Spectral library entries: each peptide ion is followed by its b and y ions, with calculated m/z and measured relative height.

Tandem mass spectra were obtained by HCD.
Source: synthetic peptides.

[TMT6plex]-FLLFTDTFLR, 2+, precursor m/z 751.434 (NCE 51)
175.119;780 [y1]
288.203;80 [y2]
377.239;1000 [b1]
435.271;70 [y3]
490.323;860 [b2]
536.319;290 [y4]
603.407;570 [b3]
651.346;20 [y5]
750.475;120 [b4]
752.394;10 [y6]
851.523;20 [b5]
899.462;10 [y7]
966.550;80 [b6]
1012.546;10 [y8]

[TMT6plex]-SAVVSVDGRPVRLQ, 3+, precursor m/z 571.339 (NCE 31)
147.076;50 [y1]
260.160;20 [y2]
306.695;20 [y5^2]
317.202;20 [b1]
384.746;10 [y6^2]
388.239;20 [b2]
413.256;1000 [y7^2]
487.308;80 [b3]
550.817;80 [b9^2]
586.376;80 [b4]
612.383;120 [y5]
673.408;50 [b5]
698.407;20 [y13^2]
772.477;10 [b6]
887.504;250 [b7]

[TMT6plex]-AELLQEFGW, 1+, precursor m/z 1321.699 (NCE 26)
301.207;50 [b1]
409.187;10 [y3]
430.250;150 [b2]
543.334;260 [b3]
656.418;510 [b4]
666.288;20 [y5]
779.372;10 [y6]
784.477;540 [b5]
892.456;10 [y7]
913.519;1000 [b6]
1021.499;20 [y8]
1060.588;810 [b7]
1117.609;470 [b8]

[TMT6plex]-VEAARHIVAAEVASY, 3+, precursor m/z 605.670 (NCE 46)
182.081;1000 [y1]
269.113;420 [y2]
329.239;110 [b1]
378.732;140 [b5^2]
447.261;370 [b6^2]
458.281;110 [b2]
503.803;440 [b7^2]
529.318;70 [b3]
553.338;590 [b8^2]
588.856;900 [b9^2]
600.355;70 [b4]
624.375;810 [b10^2]
688.896;950 [b11^2]
738.430;60 [b12^2]
756.457;60 [b5]
893.515;30 [b6]
1376.785;40 [b11]

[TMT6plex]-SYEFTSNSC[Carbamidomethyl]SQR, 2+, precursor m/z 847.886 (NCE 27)
175.119;580 [y1]
303.178;100 [y2]
317.202;630 [b1]
390.210;110 [y3]
480.266;370 [b2]
550.240;90 [y4]
609.308;1000 [b3]
637.272;230 [y5]
751.315;160 [y6]
756.377;500 [b4]
838.347;420 [y7]
857.424;560 [b5]
939.395;490 [y8]
944.456;170 [b6]
1058.499;250 [b7]
1086.463;750 [y9]
1145.531;200 [b8]
1215.506;280 [y10]
1305.562;210 [b9]
1378.569;240 [y11]
1392.594;110 [b10]
1520.652;170 [b11]

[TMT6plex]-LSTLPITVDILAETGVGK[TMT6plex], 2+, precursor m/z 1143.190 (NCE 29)
343.254;182 [b1]
376.276;91 [y1]
430.286;91 [b2]
433.297;182 [y2]
531.334;273 [b3]
589.387;182 [y4]
644.418;1000 [b4]
690.435;182 [y5]
819.477;91 [y6]
854.555;182 [b6]
890.514;182 [y7]
955.603;91 [b7]
1003.599;182 [y8]
1054.671;91 [b8]
1116.683;273 [y9]
1169.698;273 [b9]
1231.710;182 [y10]
1282.782;91 [b10]
1330.778;91 [y11]
1395.866;91 [b11]
1431.826;91 [y12]
1641.962;727 [y14]

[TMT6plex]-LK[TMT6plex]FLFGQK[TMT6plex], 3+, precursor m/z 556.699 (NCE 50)
343.254;1000 [b1]
350.760;820 [b2^2]
376.276;800 [y1]
424.294;510 [b3^2]
480.836;190 [b4^2]
504.334;230 [y2]
561.356;740 [y3]
582.881;30 [b6^2]
700.512;320 [b2]
708.424;440 [y4]
821.508;150 [y5]
847.581;160 [b3]
960.665;60 [b4]
968.577;110 [y6]
1107.733;30 [b5]

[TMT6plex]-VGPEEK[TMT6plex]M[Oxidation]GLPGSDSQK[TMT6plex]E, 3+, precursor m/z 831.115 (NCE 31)
329.239;500 [b1]
386.260;167 [b2]
538.775;333 [y8^2]
708.402;833 [b9^2]
720.409;667 [y4]
886.469;167 [b13^2]
1076.542;1000 [y8]

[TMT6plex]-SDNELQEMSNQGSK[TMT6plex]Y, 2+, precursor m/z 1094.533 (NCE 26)
317.202;129 [b1]
432.229;986 [b2]
539.339;243 [y2]
546.272;171 [b3]
626.371;171 [y3]
675.315;529 [b4]
683.393;428 [y4]
788.399;443 [b5]
811.451;171 [y5]
916.457;386 [b6]
925.494;200 [y6]
1003.996;1000 [b14^2]
1012.526;443 [y7]
1045.500;486 [b7]
1143.567;329 [y8]
1176.540;243 [b8]
1263.572;100 [b9]
1272.609;186 [y9]
1377.615;71 [b10]
1400.668;114 [y10]
1505.674;43 [b11]
1513.752;71 [y11]
1756.837;43 [y13]

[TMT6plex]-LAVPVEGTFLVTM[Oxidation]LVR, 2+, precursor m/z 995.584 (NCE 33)
175.119;54 [y1]
343.254;214 [b1]
414.291;607 [b2]
513.360;1000 [b3]
709.481;36 [b5]
838.524;36 [b6]
996.593;89 [b8]
1152.645;18 [y10]
1477.808;179 [y13]

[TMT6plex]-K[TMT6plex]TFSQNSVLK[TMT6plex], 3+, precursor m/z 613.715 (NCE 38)
294.218;80 [b1^2]
294.718;40 [y3^2]
344.742;160 [b2^2]
376.276;770 [y1]
418.276;250 [b3^2]
461.792;240 [b4^2]
489.360;1000 [y2]
525.821;330 [b5^2]
582.843;470 [b6^2]
587.428;100 [b1]
588.428;340 [y3]
626.359;520 [b7^2]
626.859;800 [y9^2]
675.460;310 [y4]
675.893;210 [b8^2]
688.476;40 [b2]
732.435;80 [b9^2]
789.503;210 [y5]
917.562;20 [y6]
922.576;30 [b4]
1004.594;70 [y7]
1050.635;30 [b5]
1164.678;30 [b6]
1251.710;20 [b7]
1252.710;80 [y9]

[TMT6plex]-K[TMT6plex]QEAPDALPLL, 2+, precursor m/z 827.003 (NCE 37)
245.186;70 [y2]
342.239;130 [y3]
506.813;10 [b5^2]
564.327;1000 [b6^2]
587.428;60 [b1]
599.845;450 [b7^2]
656.387;160 [b8^2]
704.914;10 [b9^2]
715.487;30 [b2]
844.529;100 [b3]
915.566;120 [b4]
1127.646;190 [b6]
1198.683;110 [b7]
1311.767;60 [b8]